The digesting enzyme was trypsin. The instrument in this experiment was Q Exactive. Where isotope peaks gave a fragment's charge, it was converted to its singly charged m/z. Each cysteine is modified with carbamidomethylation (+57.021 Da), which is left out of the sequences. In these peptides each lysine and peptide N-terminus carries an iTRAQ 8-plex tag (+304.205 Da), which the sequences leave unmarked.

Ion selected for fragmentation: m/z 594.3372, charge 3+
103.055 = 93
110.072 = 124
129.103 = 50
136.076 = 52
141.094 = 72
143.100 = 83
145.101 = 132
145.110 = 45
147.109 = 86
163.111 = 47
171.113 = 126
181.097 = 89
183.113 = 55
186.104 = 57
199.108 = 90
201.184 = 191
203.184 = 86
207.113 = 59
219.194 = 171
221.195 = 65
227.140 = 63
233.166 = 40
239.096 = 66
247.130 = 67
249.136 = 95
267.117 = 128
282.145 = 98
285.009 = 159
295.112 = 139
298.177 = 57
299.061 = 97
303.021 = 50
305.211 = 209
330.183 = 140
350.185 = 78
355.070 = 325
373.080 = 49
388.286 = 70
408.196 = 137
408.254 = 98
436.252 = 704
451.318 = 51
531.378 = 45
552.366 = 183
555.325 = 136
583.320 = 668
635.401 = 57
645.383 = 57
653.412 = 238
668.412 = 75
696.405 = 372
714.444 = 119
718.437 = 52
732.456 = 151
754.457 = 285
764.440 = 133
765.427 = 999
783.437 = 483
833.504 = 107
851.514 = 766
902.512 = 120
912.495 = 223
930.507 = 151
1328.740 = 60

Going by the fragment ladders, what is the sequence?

Neutral precursor mass: 1779.990 Da, from m/z 594.3372 at charge 3+.

Start at 19.018 (water plus a proton) and follow the y series from the C-terminus:
y2 552.366: +533.348 = a gap consistent with K(+304.21) + T
y3 653.412: +101.046 = T
y4 754.457: +101.045 = T
y5 851.514: +97.057 = P
How far from the last y ion to MH+? 929.48 = a gap of unknown composition

The b series goes from the N-terminus, and its starting value is a proton (1.007):
b1 436.252: +435.245 = M with the terminal +304.21
b2 583.320: +147.068 = F
b3 696.405: +113.085 = L/I
b4 783.437: +87.032 = S
b5 930.507: +147.070 = F

Reading, N- to C-terminus: MFLSFPTT[gap 533.348] (unresolved stretches are given as masses). Read L as L or I.

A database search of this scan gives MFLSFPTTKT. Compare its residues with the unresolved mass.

The gap of 533.348 is K(+304.21)T, calculated 533.348.
The whole peptide comes to 1780.005 Da, against 1779.990 measured.

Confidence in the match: 0.99
Assigned peaks:
171.113,PT-CO internal
181.097,PT-H2O internal
199.108,PT internal
305.211,intact tag
408.254,a1
436.252,b1
552.366,y2
555.325,a2
583.320,b2
635.401,y3-H2O
653.412,y3
668.412,a3
696.405,b3
732.456,PTTK internal
754.457,y4
765.427,b4-H2O
783.437,b4
833.504,y5-H2O
851.514,y5
902.512,a5
912.495,b5-H2O
930.507,b5
1328.740,y9-NH3